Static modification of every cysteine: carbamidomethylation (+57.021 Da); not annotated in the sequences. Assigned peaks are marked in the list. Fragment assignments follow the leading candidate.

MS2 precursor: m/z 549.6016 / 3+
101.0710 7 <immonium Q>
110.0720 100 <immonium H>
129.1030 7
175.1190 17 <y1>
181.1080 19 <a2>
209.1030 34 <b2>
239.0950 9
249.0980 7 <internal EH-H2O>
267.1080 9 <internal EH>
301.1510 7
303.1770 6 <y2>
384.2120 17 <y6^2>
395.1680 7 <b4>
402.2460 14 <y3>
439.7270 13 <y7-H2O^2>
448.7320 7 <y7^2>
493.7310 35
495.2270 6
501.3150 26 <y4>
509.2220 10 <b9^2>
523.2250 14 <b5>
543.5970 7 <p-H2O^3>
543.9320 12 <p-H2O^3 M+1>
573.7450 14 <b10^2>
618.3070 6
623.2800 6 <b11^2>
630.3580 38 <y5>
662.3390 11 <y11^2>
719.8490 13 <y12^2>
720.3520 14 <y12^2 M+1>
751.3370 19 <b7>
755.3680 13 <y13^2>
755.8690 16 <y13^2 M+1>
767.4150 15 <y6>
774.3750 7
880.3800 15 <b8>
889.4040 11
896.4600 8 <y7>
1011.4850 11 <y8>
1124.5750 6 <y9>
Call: HADAQLDEHEVVQR [secure, 99%]
Modifications: none
Matched intensity: 86%
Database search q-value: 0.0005
Protein's organism: Burkholderia thailandensis
Neutral mass: 1645.783 Da
Order not shown by the fragments: none

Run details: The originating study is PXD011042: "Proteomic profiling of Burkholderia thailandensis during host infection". Species listed for the study: Homo sapiens and Burkholderia thailandensis. Sample details: extract: total lysate (input); fraction: gel band 9. Digested with trypsin. Data acquired on Q Exactive.